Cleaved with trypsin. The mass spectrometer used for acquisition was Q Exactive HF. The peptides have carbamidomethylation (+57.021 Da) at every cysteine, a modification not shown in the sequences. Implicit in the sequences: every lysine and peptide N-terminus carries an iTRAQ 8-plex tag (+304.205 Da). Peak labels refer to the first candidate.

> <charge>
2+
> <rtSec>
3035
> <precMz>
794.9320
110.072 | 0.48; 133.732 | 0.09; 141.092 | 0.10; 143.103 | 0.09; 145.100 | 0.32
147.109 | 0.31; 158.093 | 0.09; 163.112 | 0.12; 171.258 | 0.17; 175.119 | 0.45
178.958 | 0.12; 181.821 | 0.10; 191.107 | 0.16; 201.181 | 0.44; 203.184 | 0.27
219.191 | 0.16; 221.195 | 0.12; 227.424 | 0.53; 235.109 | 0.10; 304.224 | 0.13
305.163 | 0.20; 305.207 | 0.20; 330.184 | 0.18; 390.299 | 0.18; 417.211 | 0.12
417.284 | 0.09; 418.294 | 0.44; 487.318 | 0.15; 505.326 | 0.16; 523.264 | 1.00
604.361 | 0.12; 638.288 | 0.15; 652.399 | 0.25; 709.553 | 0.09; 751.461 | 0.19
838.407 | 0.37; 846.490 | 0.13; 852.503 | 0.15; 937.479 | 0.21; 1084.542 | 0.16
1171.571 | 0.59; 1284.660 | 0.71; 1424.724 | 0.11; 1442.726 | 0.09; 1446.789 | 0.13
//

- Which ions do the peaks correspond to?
  y1 +R: 175.12
y4 +SNF: 523.26
y5 +D: 638.29
y7 +TV: 838.41
y8 +V: 937.48
y9 +F: 1084.54
y10 +S: 1171.57
b1 +L: 418.29
b2 +S: 505.33
b3 +F: 652.40
b4 +V: 751.46
b5 +T: 852.50
y1-NH3: 158.09
y2-NH3: 305.16
b2-H2O: 487.32
a1: 390.30
int(SF): 235.11

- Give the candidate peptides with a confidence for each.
  LSFVTVDSNFR (secure)